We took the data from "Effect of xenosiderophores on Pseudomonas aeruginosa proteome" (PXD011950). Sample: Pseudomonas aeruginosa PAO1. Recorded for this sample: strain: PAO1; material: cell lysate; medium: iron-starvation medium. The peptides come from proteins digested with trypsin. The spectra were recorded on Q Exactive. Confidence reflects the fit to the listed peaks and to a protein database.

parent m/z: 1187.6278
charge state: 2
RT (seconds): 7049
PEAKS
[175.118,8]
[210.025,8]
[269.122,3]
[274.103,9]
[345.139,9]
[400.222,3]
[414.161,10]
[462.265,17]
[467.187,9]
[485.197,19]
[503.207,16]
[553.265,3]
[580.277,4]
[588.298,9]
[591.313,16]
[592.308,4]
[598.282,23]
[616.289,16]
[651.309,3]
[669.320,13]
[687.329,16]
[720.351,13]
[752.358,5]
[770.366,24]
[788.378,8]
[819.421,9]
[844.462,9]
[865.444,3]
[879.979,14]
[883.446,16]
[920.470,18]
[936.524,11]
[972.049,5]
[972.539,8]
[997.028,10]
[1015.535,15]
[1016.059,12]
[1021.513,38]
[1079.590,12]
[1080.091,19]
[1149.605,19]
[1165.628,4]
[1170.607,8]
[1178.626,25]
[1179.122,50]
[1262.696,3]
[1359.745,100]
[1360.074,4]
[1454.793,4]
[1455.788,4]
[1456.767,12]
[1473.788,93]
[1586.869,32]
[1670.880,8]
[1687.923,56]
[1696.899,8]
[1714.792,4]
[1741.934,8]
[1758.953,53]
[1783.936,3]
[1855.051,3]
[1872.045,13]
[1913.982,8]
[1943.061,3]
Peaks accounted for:
- 175.118: y1
- 274.103: b3
- 345.139: b4
- 400.222: int ATIN
- 414.161: b5-H2O
- 462.265: y4
- 485.197: b6-H2O
- 503.207: b6
- 588.298: a7
- 591.313: y5
- 598.282: b7-H2O
- 616.289: b7
- 669.320: b8-H2O
- 687.329: b8
- 720.351: y6
- 770.366: b9-H2O
- 788.378: b9
- 819.421: y7
- 844.462: y15++
- 879.979: y16++
- 883.446: b10-H2O
- 920.470: y8
- 936.524: y17++
- 972.049: y18++
- 1021.513: y9
- 1079.590: y21++
- 1080.091: y21++ 13C
- 1149.605: y10
- 1178.626: p-H2O++
- 1179.122: p-NH3++
- 1262.696: y11
- 1359.745: y12
- 1454.793: b15
- 1455.788: y13-H2O
- 1456.767: y13-NH3
- 1473.788: y13
- 1586.869: y14
- 1670.880: y15-NH3
- 1687.923: y15
- 1741.934: y16-NH3
- 1758.953: y16
- 1783.936: b18
- 1872.045: y17
- 1943.061: y18
Possible identities:
* SEGASALATINPLKTTVEESLSR, 99%
Modifications: none | Theoretical neutral mass: 2373.2387 Da | Explained intensity: 87% | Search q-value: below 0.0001 | Organism: Pseudomonas aeruginosa | Order taken from the database: S1-E2, S20-S22